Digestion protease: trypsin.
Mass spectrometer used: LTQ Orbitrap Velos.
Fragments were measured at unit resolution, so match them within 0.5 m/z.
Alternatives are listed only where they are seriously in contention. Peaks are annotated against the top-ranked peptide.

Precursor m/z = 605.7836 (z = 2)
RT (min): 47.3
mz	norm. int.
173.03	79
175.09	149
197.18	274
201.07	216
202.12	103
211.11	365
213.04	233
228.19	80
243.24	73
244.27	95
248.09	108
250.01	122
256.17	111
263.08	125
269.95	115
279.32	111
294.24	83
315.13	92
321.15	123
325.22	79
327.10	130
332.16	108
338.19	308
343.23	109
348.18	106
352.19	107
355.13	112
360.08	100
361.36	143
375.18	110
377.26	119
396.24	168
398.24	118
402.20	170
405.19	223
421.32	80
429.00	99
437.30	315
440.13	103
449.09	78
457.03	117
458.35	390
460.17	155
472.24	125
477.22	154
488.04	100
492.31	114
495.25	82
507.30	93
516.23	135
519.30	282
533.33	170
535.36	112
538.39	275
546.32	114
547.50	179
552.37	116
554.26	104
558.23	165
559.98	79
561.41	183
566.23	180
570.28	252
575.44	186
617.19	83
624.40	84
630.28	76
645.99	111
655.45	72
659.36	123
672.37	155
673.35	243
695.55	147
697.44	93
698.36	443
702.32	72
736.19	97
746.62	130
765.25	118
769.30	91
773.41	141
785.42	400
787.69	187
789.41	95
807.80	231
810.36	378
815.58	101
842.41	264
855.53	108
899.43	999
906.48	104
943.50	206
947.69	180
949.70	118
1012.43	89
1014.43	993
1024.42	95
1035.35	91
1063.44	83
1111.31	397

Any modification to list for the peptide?
Yes - carbamidomethylation on C7.

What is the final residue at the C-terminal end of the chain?
Residue: arginine (R).

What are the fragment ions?
175.09 [y1]; 338.19 [y2]; 437.30 [y3]; 538.39 [y4]; 698.36 [y5]; 785.42 [y6]; 842.41 [y7]; 899.43 [y8]; 1014.43 [y9]; 1111.31 [y10]; 197.18 [b2]; 673.35 [b7]; 321.15 [y2-17]; 294.24 [b3-18]; 495.25 [b6-18]; 655.45 [b7-18]

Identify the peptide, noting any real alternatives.
VPDGGSC[Carbamidomethyl]TVYR
Assignment confidence: confident, 99%

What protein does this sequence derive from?
threonine--tRNA ligase (CGC21_6235, A0A3S7X901), residues 209 to 219 (not unique: other genes encoding it, 1).

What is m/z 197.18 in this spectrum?
The ion observed at m/z 197.18 is b2. It represents the first 2 residues (VP), charge 1+.

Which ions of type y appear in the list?
y1, y2, y3, y4, y5, y6, y7, y8, y9 and y10.